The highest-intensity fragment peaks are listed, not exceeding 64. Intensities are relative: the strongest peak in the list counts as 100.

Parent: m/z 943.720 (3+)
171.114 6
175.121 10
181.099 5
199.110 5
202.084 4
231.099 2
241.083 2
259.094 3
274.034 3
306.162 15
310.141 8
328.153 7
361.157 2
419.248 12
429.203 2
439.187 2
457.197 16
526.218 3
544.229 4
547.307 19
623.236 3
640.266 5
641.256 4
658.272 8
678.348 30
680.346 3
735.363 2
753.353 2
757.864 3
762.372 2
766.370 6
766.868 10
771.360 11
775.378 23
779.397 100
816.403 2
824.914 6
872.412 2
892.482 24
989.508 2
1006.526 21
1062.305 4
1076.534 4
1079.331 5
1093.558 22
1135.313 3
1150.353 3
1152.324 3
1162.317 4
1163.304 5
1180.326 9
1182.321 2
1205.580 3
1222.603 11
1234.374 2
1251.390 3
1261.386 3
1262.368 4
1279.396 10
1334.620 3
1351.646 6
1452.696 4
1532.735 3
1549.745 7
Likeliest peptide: [Carbamyl]-C[Carbamidomethyl]C[Carbamidomethyl]NDEGLEC[Carbamidomethyl]VPTEESNITMQIMR (confidence 0.90)
Modifications: carbamylation on the N-terminus, carbamidomethylation on C1, carbamidomethylation on C2 and carbamidomethylation on C9
Chemical formula: C110H181N33O44S5
Monoisotopic mass: 2828.1544 Da
Share of listed intensity explained: 80%
Species: Homo sapiens
Observed mass: 2828.138 Da
Fragment annotation: 171.114 [internal GL]; 175.121 [y1]; 181.099 [internal PT-H2O]; 199.110 [internal PT]; 202.084 [internal SN]; 231.099 [internal TE]; 241.083 [internal EE-H2O]; 259.094 [internal EE]; 306.162 [y2]; 310.141 [internal PTE-H2O]; 328.153 [internal PTE]; 361.157 [internal TMQ]; 419.248 [y3]; 429.203 [internal EGLE]; 457.197 [internal PTEE]; 544.229 [internal PTEES]; 547.307 [y4]; 658.272 [internal PTEESN]; 678.348 [y5]; 762.372 [y6-NH3]; 766.370 [y13-H2O++]; 766.868 [y13-NH3++]; 775.378 [y13++]; 779.397 [y6]; 816.403 [y14-NH3++]; 824.914 [y14++]; 892.482 [y7]; 989.508 [y8-NH3]; 1006.526 [y8]; 1076.534 [y9-NH3]; 1093.558 [y9]; 1205.580 [y10-NH3]; 1222.603 [y10]; 1334.620 [y11-NH3]; 1351.646 [y11]; 1452.696 [y12]; 1532.735 [y13-NH3]; 1549.745 [y13]

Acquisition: The analysed material came from Homo sapiens. The technique used to fragment the peptides was HCD.